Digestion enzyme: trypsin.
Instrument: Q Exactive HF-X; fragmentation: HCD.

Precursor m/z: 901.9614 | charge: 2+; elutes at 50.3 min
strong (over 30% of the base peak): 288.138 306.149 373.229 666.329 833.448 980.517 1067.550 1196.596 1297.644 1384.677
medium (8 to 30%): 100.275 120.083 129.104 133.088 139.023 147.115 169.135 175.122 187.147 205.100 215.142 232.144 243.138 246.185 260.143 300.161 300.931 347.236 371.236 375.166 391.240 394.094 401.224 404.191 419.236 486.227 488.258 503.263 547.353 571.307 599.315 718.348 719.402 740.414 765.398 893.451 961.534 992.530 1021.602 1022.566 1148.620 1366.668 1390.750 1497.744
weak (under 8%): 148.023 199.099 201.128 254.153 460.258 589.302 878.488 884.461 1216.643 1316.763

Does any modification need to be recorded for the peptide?
Nope.

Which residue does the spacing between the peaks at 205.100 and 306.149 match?
The step is 101.049; threonine (T) has residue mass 101.048 and matches it.

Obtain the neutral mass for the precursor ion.
1801.908 Da, found by subtracting 1.00728 from the m/z and multiplying the difference by 2.

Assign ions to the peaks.
m/z 147.115: y(1)
m/z 246.185: y(2)
m/z 347.236: y(3)
m/z 547.353: y(5)
m/z 719.402: y(7)
m/z 833.448: y(8)
m/z 980.517: y(9)
m/z 1067.550: y(10)
m/z 1196.596: y(11)
m/z 1297.644: y(12)
m/z 1384.677: y(13)
m/z 205.100: b(2)
m/z 306.149: b(3)
m/z 419.236: b(4)
m/z 129.104: y(1)-H2O
m/z 1366.668: y(13)-H2O
m/z 288.138: b(3)-H2O
m/z 401.224: b(4)-H2O
m/z 488.258: b(5)-H2O
m/z 589.302: b(6)-H2O
m/z 718.348: b(7)-H2O
m/z 391.240: a(4)
m/z 187.147: internal TI-CO
m/z 201.128: internal IS
m/z 215.142: internal TI
m/z 120.083: imm. F

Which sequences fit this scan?
FGTISTESFNGDSLTVK
Probability: 0.99